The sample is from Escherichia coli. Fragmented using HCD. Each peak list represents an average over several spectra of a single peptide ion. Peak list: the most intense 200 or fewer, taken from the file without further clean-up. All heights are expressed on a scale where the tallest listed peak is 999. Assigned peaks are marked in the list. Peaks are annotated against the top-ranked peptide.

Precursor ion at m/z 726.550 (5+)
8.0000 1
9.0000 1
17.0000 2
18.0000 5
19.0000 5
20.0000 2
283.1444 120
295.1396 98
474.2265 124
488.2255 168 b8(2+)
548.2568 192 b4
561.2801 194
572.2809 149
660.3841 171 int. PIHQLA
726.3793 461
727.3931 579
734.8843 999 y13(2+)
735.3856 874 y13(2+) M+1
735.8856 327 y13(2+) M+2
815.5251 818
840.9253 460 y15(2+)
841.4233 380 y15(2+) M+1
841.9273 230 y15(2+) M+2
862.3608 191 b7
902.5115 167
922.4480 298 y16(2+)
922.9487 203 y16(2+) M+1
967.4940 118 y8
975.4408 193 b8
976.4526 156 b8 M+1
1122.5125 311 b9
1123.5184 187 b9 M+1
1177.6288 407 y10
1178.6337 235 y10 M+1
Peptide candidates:
- NNRYPGC[Carbamidomethyl]LFIAAC[Carbamidomethyl]TFYPDPGHPIHQLADQQK - highly likely
Molecular formula: C162H238N46O46S2 | Theoretical neutral mass: 3627.7140 Da | Explained intensity: 69% | Taxon: Escherichia coli